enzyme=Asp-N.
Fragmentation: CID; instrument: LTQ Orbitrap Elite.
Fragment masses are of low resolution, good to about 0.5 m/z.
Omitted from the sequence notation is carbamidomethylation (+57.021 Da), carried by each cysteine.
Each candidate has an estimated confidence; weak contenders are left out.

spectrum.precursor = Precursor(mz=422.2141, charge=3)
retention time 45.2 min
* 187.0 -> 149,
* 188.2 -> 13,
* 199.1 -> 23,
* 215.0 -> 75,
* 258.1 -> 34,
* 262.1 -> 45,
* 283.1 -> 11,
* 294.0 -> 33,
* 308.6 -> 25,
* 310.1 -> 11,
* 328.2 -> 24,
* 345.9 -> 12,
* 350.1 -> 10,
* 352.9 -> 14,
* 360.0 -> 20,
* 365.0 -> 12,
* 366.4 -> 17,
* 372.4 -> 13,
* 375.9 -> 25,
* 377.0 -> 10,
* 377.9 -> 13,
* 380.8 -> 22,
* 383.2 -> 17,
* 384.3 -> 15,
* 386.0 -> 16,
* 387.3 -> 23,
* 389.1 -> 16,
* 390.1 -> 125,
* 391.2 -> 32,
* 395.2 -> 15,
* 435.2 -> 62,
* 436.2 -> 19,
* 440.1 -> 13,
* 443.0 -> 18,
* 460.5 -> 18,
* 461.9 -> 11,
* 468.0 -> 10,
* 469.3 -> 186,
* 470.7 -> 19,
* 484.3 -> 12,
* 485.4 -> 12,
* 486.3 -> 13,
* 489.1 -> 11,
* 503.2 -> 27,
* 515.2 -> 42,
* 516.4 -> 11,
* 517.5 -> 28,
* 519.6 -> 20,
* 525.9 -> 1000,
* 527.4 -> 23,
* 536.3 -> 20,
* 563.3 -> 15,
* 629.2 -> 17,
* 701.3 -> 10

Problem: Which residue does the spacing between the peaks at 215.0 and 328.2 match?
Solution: The gap equals 113.2 and corresponds to leucine or isoleucine (L/I), which has a residue mass of 113.1.

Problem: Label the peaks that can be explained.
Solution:
515.2: y4
258.1: y4²⁺
469.3: y8²⁺
525.9: y9²⁺
215.0: b2
328.2: b3
375.9: b7²⁺
187.0: a2
516.4: y4 13C

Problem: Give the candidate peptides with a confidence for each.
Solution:
#1 DVLVHGEPERN	98%

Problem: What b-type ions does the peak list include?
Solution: b2, b3 and b7.